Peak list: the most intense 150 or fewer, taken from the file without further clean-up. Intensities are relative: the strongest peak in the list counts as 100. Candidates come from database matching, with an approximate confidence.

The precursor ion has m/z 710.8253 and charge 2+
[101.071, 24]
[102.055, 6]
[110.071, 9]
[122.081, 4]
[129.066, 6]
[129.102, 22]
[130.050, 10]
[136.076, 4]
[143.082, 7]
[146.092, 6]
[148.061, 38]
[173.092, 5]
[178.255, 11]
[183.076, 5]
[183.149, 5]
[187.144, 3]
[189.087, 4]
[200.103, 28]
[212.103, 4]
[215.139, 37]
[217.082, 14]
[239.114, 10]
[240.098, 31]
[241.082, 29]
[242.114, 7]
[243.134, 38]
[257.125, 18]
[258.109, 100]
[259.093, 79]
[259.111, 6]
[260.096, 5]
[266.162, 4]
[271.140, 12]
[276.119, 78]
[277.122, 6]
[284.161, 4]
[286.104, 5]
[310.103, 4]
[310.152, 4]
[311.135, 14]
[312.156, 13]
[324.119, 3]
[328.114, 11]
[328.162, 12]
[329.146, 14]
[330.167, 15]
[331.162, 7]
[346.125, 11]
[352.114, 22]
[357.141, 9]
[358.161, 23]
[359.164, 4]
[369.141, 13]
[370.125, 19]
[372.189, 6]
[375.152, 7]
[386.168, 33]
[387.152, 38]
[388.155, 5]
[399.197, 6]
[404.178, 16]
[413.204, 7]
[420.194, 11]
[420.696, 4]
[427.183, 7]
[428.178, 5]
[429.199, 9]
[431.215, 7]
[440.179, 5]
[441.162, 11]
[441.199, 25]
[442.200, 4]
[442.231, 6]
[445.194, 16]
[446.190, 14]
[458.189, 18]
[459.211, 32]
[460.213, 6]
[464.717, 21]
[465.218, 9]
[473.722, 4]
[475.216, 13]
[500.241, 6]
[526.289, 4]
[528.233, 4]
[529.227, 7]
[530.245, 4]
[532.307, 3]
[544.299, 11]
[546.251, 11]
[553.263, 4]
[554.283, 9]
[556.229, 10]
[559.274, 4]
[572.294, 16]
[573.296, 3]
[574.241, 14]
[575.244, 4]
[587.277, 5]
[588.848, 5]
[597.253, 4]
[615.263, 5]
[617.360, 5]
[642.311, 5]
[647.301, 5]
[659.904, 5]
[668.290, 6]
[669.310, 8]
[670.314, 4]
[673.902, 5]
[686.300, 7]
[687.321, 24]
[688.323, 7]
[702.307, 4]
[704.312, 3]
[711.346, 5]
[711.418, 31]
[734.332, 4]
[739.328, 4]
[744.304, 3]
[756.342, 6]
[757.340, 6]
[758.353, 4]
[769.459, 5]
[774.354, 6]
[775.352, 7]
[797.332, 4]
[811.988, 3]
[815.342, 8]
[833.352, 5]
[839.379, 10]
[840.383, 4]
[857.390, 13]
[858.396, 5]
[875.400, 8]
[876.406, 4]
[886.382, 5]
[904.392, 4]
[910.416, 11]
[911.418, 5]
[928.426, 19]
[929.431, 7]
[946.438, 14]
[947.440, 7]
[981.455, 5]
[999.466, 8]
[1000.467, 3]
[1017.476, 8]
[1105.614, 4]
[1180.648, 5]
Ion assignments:
ion	m/z
y1	148.061
y2	276.119
y3	404.178
y4	475.216
y5	546.251
y6	647.301
y7	734.332
b2	243.134
b3	358.161
b4	459.211
b5	572.294
b6	687.321
b7	774.354
b8	875.400
b9	946.438
b10	1017.476
y1-H2O	130.050
y2-H2O	258.109
y2-NH3	259.093
y3-H2O	386.168
y3-NH3	387.152
y4-NH3	458.189
y5-NH3	529.227
b4-H2O	441.199
b5-H2O	554.283
b6-H2O	669.310
b7-H2O	756.342
b8-H2O	857.390
b9-H2O	928.426
b10-H2O	999.466
a2	215.139
a3	330.167
a4	431.215
a5	544.299
precursor-NH3 2+	702.307
int AA	143.082
int TA	173.092
int ST	189.087
int AQ	200.103
int DT	217.082
int QQ	257.125
int AAQ	271.140
int EDT-H2O	328.114
int AQQ	328.162
int STAA	331.162
int EDT	346.125
int TAAQ	372.189
int DSTA	375.152
int AAQQ	399.197
int DTLD	445.194
Q immonium	101.071
E immonium	102.055
y2-H2O M+1	259.111
y2-NH3 M+1	260.096
y2 M+1	277.122
b3 M+1	359.164
y3-NH3 M+1	388.155
b4-H2O M+1	442.200
b4 M+1	460.213
b5 M+1	573.296
b6-H2O M+1	670.314
b6 M+1	688.323
b8-H2O M+1	858.396
b8 M+1	876.406
b9-H2O M+1	929.431
b9 M+1	947.440
b10-H2O M+1	1000.467
Rank 1: LEDTLDSTAAQQE 99%
Modified residues: none; Monoisotopic mass: 1419.6365 Da; Precursor error: -0.3 ppm; Cleavages seen: 11 of 12; From protein: Myosin-9 (MYH9, P35579); Location: 1148-1160; Precursor neutral mass: 1419.636 Da

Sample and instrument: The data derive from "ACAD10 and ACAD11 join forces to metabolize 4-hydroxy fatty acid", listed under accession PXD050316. The sample is from Homo sapiens. Proteolysis: Glu-C. Precursors were fragmented using HCD; instrument: Orbitrap Fusion Lumos.